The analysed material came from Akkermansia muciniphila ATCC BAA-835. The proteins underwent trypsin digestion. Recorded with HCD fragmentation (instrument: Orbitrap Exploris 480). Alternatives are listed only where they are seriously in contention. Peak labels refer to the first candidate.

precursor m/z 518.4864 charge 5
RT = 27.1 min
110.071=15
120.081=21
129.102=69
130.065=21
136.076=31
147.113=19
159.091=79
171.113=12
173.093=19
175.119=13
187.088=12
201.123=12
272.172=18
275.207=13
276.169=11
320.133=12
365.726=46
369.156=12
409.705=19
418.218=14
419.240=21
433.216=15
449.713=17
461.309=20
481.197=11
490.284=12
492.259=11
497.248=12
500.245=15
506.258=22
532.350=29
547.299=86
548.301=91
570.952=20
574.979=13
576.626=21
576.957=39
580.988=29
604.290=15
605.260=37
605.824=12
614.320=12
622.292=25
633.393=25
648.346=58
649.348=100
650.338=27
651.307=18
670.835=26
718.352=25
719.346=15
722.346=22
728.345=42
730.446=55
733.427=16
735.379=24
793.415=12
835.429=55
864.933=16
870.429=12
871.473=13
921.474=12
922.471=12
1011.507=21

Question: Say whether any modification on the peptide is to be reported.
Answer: Yes, the peptide bears propionamide on C10.

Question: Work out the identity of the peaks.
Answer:
imm H 110.071
y1-18 129.102
y1 147.113
y2 275.207
b3-17 320.133
y7^2+ 365.726
b4-17 433.216
y4 461.309
y5 532.350
y14^3+ 547.299
y15^3+ 580.988
b6 622.292
y6 633.393
b7-17 718.352
y7 730.446
y13^2+ 733.427
b7 735.379
b15-17^2+ 864.933
b16-17^2+ 921.474

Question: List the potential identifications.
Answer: QAHIGDIITC(pam)HIRESIPTASVKK
Probability correct: 0.85
Competing matches: other [0.15]